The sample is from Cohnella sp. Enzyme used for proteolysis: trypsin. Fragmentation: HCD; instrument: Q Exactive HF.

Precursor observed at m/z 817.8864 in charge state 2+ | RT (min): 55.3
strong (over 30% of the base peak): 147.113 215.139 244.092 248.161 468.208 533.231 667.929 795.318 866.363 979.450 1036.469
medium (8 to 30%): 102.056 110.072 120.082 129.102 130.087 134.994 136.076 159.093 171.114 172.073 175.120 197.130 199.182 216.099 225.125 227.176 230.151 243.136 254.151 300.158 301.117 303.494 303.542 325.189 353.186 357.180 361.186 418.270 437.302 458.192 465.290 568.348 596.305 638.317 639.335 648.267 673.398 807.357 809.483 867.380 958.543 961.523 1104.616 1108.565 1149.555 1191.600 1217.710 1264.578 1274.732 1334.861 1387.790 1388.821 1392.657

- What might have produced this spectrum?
  ELGADLGLAFDGDADR (confidence 99%)

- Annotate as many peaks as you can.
  a1 102.056; imm(F) 120.082; int(LG) 171.114; y1 175.120; a2 215.139; b2-H2O 225.125; b2 243.136; int(GAD) 244.092; b3 300.158; b4-H2O 353.186; int(LGAD) 357.180; y3 361.186; y4-H2O 458.192; b5-H2O 468.208; y5 533.231; b7-H2O 638.317; y6 648.267; y7 795.318; y8 866.363; y9 979.450; y10 1036.469; y11 1149.555; y12 1264.578; y14 1392.657